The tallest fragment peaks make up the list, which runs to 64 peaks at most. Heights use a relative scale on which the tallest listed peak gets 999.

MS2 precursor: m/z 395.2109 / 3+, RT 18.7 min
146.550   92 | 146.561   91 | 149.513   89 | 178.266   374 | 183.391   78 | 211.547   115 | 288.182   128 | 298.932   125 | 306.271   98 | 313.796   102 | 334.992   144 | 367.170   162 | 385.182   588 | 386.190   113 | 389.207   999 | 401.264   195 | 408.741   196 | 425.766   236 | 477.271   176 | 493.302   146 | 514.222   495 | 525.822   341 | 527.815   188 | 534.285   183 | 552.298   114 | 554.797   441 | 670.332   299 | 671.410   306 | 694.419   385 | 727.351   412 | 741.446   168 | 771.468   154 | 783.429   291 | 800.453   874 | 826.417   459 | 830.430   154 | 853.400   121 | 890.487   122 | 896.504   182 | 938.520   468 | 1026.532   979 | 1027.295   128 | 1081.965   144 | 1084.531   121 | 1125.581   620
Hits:
1) ETHERGVSIR | very high, 99%
Modifications: none
Chemical formula: C48H82N18O17
Mass error: +0.3 ppm
Explained intensity: 50%
Bonds covered: 7 of 9
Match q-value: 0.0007
Species: Homo sapiens
Observed mass: 1182.611 Da
Residues the ladder does not order: E1-T2, S8-I9
Assigned peaks: 385.182 c3 | 389.207 prec-H2O+++ | 408.741 y7++ | 477.271 y8++ | 514.222 c4 | 670.332 c5 | 671.410 z6 | 727.351 c6 | 800.453 z7 | 826.417 c7 | 938.520 z8+H | 1026.532 c9

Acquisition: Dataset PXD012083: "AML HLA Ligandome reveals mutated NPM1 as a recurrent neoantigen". The biological source of the sample is Homo sapiens. Sample details: clinical group: acute myeloid leukemia; extract: HLA-bound peptides (immunoprecipitation). No protease step here; the peptides were measured undigested. Fragmented using EThcD.